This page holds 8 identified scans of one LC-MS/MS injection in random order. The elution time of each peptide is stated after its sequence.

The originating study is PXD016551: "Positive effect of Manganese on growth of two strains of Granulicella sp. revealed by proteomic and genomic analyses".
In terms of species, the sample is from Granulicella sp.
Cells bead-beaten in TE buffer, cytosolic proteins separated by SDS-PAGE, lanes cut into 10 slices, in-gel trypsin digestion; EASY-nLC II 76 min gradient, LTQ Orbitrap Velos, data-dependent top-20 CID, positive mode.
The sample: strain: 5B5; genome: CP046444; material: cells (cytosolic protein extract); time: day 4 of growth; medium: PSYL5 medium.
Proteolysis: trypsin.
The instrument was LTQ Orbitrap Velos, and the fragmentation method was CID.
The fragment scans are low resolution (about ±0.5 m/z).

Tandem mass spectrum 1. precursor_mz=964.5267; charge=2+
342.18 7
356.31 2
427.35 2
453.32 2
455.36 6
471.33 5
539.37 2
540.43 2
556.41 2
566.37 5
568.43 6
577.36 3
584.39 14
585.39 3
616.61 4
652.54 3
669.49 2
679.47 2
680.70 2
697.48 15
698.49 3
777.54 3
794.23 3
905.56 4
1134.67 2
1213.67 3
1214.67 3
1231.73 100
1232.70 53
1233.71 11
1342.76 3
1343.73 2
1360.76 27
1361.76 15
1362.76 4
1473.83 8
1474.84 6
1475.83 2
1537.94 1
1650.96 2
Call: LIDILEPTQQTVDALMK
Confidence: confident
Peak annotations:
342.18 7 b3
356.31 2 n/a
427.35 2 a4
453.32 2 y8(2+)
455.36 6 b4
471.33 5 n/a
539.37 2 n/a
540.43 2 n/a
556.41 2 n/a
566.37 5 n/a
568.43 6 b5
577.36 3 y5
584.39 14 n/a
585.39 3 n/a
616.61 4 y11(2+)
652.54 3 n/a
669.49 2 a6
679.47 2 b6-H2O
680.70 2 n/a
697.48 15 b6
698.49 3 b6 13C
777.54 3 y7
794.23 3 y14(2+)
905.56 4 y8
1134.67 2 n/a
1213.67 3 y11-H2O
1214.67 3 y11-NH3
1231.73 100 y11
1232.70 53 y11 13C
1233.71 11 n/a
1342.76 3 y12-H2O
1343.73 2 n/a
1360.76 27 y12
1361.76 15 y12 13C
1362.76 4 n/a
1473.83 8 y13
1474.84 6 y13 13C
1475.83 2 n/a
1537.94 1 b14
1650.96 2 b15
RT (min): 77.7

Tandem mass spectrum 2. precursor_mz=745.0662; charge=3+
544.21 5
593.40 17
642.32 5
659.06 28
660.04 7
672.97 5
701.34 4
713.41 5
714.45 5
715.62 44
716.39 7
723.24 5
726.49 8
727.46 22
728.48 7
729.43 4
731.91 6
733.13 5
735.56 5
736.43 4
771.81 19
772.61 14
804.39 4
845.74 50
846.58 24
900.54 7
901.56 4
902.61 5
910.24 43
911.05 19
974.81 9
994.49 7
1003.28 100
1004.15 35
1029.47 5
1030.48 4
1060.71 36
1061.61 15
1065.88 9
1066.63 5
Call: LDGEEFLIMREEEVLGILK
Confidence: confident
Peak annotations:
544.21 5 b5
593.40 17 y10(2+)
642.32 5 y6
659.06 28 y11(2+)
660.04 7 n/a
672.97 5 n/a
701.34 4 n/a
713.41 5 n/a
714.45 5 n/a
715.62 44 y12(2+)
716.39 7 n/a
723.24 5 n/a
726.49 8 n/a
727.46 22 n/a
728.48 7 n/a
729.43 4 n/a
731.91 6 b12(2+)
733.13 5 n/a
735.56 5 n/a
736.43 4 n/a
771.81 19 y13(2+)
772.61 14 n/a
804.39 4 b7
845.74 50 y14(2+)
846.58 24 n/a
900.54 7 y8
901.56 4 y8 13C
902.61 5 b15(2+)
910.24 43 y15(2+)
911.05 19 n/a
974.81 9 y16(2+)
994.49 7 n/a
1003.28 100 y17(2+)
1004.15 35 n/a
1029.47 5 y9
1030.48 4 n/a
1060.71 36 y18(2+)
1061.61 15 n/a
1065.88 9 n/a
1066.63 5 n/a
RT (min): 80.3

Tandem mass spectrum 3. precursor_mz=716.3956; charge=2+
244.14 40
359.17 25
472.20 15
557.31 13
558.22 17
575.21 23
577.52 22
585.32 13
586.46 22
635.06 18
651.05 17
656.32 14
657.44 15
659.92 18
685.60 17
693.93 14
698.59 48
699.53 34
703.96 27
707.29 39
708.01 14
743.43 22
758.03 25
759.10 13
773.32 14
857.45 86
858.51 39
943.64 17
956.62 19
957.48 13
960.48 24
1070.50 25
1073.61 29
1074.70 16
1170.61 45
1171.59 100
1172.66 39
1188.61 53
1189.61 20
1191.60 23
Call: IFTNVNSAIIDPK
Confidence: confident
Peak annotations:
244.14 40 y2
359.17 25 y3
472.20 15 y4
557.31 13 b5-H2O
558.22 17 b5-NH3
575.21 23 b5
577.52 22 n/a
585.32 13 y5
586.46 22 y11(2+)
635.06 18 n/a
651.05 17 n/a
656.32 14 y6
657.44 15 n/a
659.92 18 y12(2+)
685.60 17 n/a
693.93 14 n/a
698.59 48 n/a
699.53 34 n/a
703.96 27 n/a
707.29 39 p-H2O(2+)
708.01 14 n/a
743.43 22 y7
758.03 25 n/a
759.10 13 n/a
773.32 14 n/a
857.45 86 y8
858.51 39 y8 13C
943.64 17 n/a
956.62 19 y9
957.48 13 y9 13C
960.48 24 b9
1070.50 25 y10
1073.61 29 b10
1074.70 16 b10 13C
1170.61 45 b11-H2O
1171.59 100 y11
1172.66 39 y11 13C
1188.61 53 b11
1189.61 20 b11 13C
1191.60 23 n/a
RT (min): 51.8

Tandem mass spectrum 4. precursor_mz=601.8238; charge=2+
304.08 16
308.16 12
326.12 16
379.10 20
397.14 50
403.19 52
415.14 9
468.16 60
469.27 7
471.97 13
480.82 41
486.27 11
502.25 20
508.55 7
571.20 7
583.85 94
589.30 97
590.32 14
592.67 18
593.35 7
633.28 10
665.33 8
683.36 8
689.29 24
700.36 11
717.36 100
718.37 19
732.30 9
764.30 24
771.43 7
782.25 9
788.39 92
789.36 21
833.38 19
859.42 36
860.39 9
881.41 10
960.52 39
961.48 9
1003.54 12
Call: ELTAAQSVVER
Confidence: confident
Peak annotations:
304.08 16 y2
308.16 12 n/a
326.12 16 b3-H2O
379.10 20 n/a
397.14 50 b4-H2O
403.19 52 y3
415.14 9 b4
468.16 60 b5-H2O
469.27 7 b5-H2O 13C
471.97 13 n/a
480.82 41 y9(2+)
486.27 11 b5
502.25 20 y4
508.55 7 n/a
571.20 7 y5-H2O
583.85 94 n/a
589.30 97 y5
590.32 14 y5 13C
592.67 18 p-H2O(2+)
593.35 7 n/a
633.28 10 n/a
665.33 8 n/a
683.36 8 b7-H2O
689.29 24 n/a
700.36 11 y6-NH3
717.36 100 y6
718.37 19 y6 13C
732.30 9 n/a
764.30 24 n/a
771.43 7 y7-NH3
782.25 9 n/a
788.39 92 y7
789.36 21 y7 13C
833.38 19 n/a
859.42 36 y8
860.39 9 y8 13C
881.41 10 b9-H2O
960.52 39 y9
961.48 9 y9 13C
1003.54 12 n/a
RT (min): 33.6

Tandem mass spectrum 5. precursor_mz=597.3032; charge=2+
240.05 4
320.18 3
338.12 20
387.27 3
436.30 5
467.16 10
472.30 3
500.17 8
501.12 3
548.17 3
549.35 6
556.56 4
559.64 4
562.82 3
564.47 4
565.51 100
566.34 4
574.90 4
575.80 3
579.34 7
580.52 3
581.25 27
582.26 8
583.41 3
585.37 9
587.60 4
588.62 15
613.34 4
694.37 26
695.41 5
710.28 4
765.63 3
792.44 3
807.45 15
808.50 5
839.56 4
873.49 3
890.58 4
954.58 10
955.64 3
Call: [Gln->pyro-Glu]-QKM[Oxidation]LLNEYR
Confidence: confident
Peak annotations:
240.05 4 b2
320.18 3 y2-H2O
338.12 20 y2
387.27 3 b3
436.30 5 n/a
467.16 10 y3
472.30 3 a4
500.17 8 b4
501.12 3 b4 13C
548.17 3 n/a
549.35 6 n/a
556.56 4 n/a
559.64 4 n/a
562.82 3 n/a
564.47 4 n/a
565.51 100 n/a
566.34 4 n/a
574.90 4 n/a
575.80 3 n/a
579.34 7 n/a
580.52 3 n/a
581.25 27 y4
582.26 8 y4 13C
583.41 3 n/a
585.37 9 a5
587.60 4 n/a
588.62 15 p-H2O(2+)
613.34 4 b5
694.37 26 y5
695.41 5 y5 13C
710.28 4 b6-NH3
765.63 3 n/a
792.44 3 n/a
807.45 15 y6
808.50 5 y6 13C
839.56 4 n/a
873.49 3 n/a
890.58 4 n/a
954.58 10 y7
955.64 3 y7 13C
RT (min): 38.5

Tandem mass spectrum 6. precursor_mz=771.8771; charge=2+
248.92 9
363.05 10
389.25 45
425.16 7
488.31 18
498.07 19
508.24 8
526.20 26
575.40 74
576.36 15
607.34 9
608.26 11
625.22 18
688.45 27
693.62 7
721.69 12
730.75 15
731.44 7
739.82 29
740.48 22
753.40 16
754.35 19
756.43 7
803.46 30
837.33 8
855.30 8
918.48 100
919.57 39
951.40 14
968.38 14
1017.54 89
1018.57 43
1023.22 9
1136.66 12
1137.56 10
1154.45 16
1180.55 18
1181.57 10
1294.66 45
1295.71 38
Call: TM[Oxidation]NYVDDISVTLR
Confidence: confident
Peak annotations:
248.92 9 n/a
363.05 10 b3
389.25 45 y3
425.16 7 n/a
488.31 18 y4
498.07 19 n/a
508.24 8 b4-H2O
526.20 26 b4
575.40 74 y5
576.36 15 y5 13C
607.34 9 b5-H2O
608.26 11 b5-NH3
625.22 18 b5
688.45 27 y6
693.62 7 n/a
721.69 12 y12(2+)
730.75 15 n/a
731.44 7 n/a
739.82 29 n/a
740.48 22 n/a
753.40 16 n/a
754.35 19 n/a
756.43 7 n/a
803.46 30 y7
837.33 8 b7-H2O
855.30 8 b7
918.48 100 y8
919.57 39 y8 13C
951.40 14 b8-NH3
968.38 14 b8
1017.54 89 y9
1018.57 43 y9 13C
1023.22 9 n/a
1136.66 12 n/a
1137.56 10 n/a
1154.45 16 b10
1180.55 18 y10
1181.57 10 y10 13C
1294.66 45 y11
1295.71 38 y11 13C
RT (min): 58.0

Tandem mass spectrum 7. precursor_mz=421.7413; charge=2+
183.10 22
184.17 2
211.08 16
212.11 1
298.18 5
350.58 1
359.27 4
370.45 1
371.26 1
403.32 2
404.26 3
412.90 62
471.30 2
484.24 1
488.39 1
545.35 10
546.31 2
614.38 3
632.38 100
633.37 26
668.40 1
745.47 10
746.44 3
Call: PLSGEAIR
Confidence: confident
Peak annotations:
183.10 22 a2
184.17 2 n/a
211.08 16 b2
212.11 1 n/a
298.18 5 b3
350.58 1 n/a
359.27 4 y3
370.45 1 n/a
371.26 1 n/a
403.32 2 n/a
404.26 3 n/a
412.90 62 p-H2O(2+)
471.30 2 n/a
484.24 1 b5
488.39 1 n/a
545.35 10 y5
546.31 2 y5 13C
614.38 3 y6-H2O
632.38 100 y6
633.37 26 y6 13C
668.40 1 b7
745.47 10 y7
746.44 3 y7 13C
RT (min): 22.5

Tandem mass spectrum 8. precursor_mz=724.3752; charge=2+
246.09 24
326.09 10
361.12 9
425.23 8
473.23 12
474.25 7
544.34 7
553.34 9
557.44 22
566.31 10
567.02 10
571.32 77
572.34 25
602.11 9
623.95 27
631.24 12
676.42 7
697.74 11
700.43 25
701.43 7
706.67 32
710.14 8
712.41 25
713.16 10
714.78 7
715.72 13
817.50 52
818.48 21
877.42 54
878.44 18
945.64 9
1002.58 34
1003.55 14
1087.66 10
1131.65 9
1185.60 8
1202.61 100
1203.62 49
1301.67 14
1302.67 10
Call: SNDEGKVFPLDVK
Confidence: confident
Peak annotations:
246.09 24 y2
326.09 10 n/a
361.12 9 y3
425.23 8 n/a
473.23 12 y8(2+)
474.25 7 n/a
544.34 7 b10(2+)
553.34 9 y5-H2O
557.44 22 y10-H2O(2+)
566.31 10 y10(2+)
567.02 10 n/a
571.32 77 y5
572.34 25 y5 13C
602.11 9 n/a
623.95 27 y11(2+)
631.24 12 b6
676.42 7 n/a
697.74 11 n/a
700.43 25 y6-H2O
701.43 7 n/a
706.67 32 n/a
710.14 8 n/a
712.41 25 b7-H2O
713.16 10 n/a
714.78 7 n/a
715.72 13 p-H2O(2+)
817.50 52 y7
818.48 21 y7 13C
877.42 54 b8
878.44 18 b8 13C
945.64 9 y8
1002.58 34 y9
1003.55 14 y9 13C
1087.66 10 b10
1131.65 9 y10
1185.60 8 b11-NH3
1202.61 100 b11
1203.62 49 b11 13C
1301.67 14 b12
1302.67 10 b12 13C
RT (min): 48.6